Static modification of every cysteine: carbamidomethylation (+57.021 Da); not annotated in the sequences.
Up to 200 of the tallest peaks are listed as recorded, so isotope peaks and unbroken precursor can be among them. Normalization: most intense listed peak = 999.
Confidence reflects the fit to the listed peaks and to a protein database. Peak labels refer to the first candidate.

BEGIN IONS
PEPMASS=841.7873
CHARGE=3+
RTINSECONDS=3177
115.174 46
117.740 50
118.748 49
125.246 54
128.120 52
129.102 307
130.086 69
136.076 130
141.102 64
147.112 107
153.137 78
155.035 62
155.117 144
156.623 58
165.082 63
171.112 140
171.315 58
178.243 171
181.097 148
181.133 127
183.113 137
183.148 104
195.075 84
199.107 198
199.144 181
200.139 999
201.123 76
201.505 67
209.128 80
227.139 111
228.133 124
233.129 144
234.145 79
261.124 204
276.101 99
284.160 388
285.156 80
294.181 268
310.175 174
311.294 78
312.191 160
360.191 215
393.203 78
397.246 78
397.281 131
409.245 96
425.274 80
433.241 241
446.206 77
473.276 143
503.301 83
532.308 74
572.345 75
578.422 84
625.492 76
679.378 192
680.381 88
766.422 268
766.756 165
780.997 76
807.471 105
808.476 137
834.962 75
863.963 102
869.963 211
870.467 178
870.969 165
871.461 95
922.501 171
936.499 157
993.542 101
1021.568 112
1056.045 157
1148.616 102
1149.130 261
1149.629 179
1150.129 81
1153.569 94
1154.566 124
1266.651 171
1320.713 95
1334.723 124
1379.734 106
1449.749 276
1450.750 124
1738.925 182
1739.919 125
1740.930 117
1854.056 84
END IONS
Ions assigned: 129.102 [y1-18] | 130.086 [y1-17] | 136.076 [imm Y] | 147.112 [y1] | 199.144 [a2] | 209.128 [b2-18] | 227.139 [b2] | 284.160 [b3] | 285.156 [internal-GNI] | 310.175 [y2] | 360.191 [internal-PYV] | 397.246 [b4] | 409.245 [y3] | 446.206 [internal-GIQM[+15.9949]] | 473.276 [internal-IPYV] | 869.963 [y15^2] | 870.467 [y15^2 iso1] | 870.969 [y15^2 iso2] | 993.542 [y9] | 1153.569 [y10] | 1154.566 [y10 iso1] | 1266.651 [y11] | 1379.734 [y12] | 1738.925 [y15] | 1739.919 [y15 iso1] | 1740.930 [y15 iso2]
Hits:
1) [+42.0106]-ALGIQM[+15.9949]IPYVLICDGKGNIVYK, probability 85%
Modifications: acetylation on the N-terminus and oxidation on M6
Chemical formula: C115H187N27O32S2
Intensity explained: 31%
Backbone bonds with an ion: 11 of 21
Neutral mass: 2522.340 Da

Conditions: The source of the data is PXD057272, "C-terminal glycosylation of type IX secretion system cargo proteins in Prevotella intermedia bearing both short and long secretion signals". The biological source of the sample is Prevotella intermedia ATCC 25611 = DSM 20706. Sample details: strain: ATCC 25611; medium: brain-heart infusion and tryptic soy broth with hemin, vitamin K and cysteine; time: 24 h growth. Digestion protease: trypsin. Source instrument: Orbitrap Fusion Lumos.